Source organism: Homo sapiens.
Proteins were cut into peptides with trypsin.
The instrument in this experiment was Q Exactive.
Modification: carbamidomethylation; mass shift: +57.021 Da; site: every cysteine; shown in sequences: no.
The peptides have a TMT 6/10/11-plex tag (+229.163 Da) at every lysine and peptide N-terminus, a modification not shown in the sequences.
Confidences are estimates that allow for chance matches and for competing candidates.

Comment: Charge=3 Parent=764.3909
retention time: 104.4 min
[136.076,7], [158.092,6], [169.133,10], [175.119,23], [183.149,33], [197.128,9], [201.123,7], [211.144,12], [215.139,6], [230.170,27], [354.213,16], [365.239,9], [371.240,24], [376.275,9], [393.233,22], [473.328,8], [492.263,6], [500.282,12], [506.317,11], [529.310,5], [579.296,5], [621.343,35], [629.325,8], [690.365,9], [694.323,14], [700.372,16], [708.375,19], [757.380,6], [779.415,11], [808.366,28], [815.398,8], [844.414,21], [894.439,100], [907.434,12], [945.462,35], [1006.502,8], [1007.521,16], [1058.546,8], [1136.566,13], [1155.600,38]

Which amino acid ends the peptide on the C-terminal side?
Arginine (R).

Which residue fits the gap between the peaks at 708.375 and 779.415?
The gap is 71.040, which matches alanine (A), residue mass 71.037.

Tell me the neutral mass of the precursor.
Neutral mass = 3 × (m/z − 1.00728) = 2290.151 Da.

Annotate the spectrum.
Imm-Y: 136.08
y1-NH3: 158.09
int PV-CO: 169.13
y1: 175.12
int PI-CO: 183.15
int PV: 197.13
int PI: 211.14
int IT: 215.14
whole tag: 230.17
y3-NH3: 354.21
a1: 365.24
y3: 371.24
b1: 393.23
y4: 500.28
b2: 506.32
b3: 621.34
y5: 629.33
b4-H2O: 690.37
b4: 708.38
y6: 757.38
b5: 779.42
y7: 844.41
b6: 894.44
y8: 945.46
b7: 1007.52
y9: 1058.55
b8: 1136.57
y10: 1155.60

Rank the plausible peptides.
YIDSADLEPITSQEEPVR
Probability: 0.99
Other contenders: none

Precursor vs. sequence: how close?
Error -1.0 ppm vs. calculated m/z 764.3917.

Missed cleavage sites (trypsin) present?
No.

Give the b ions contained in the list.
b1, b2, b3, b4, b5, b6, b7 and b8.